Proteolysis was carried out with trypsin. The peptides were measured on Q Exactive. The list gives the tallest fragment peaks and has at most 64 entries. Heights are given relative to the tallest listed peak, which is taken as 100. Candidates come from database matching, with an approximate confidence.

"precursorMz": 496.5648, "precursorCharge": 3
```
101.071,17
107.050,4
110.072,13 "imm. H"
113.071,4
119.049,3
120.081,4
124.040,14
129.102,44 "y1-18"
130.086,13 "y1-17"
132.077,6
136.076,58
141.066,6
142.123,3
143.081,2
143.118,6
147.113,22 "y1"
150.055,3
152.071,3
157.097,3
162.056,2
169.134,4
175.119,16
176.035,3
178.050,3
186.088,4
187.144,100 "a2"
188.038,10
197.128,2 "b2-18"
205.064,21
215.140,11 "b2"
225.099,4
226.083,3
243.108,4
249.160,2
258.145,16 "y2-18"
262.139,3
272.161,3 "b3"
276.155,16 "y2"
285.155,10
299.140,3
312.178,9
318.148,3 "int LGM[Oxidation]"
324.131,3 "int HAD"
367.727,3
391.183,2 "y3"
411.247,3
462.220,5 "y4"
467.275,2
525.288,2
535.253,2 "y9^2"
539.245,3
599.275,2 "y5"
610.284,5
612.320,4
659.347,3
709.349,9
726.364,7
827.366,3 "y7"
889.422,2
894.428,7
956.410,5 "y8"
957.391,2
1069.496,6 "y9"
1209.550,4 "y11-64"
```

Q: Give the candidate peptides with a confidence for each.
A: TLGM[Oxidation]IENNHADEK [very high]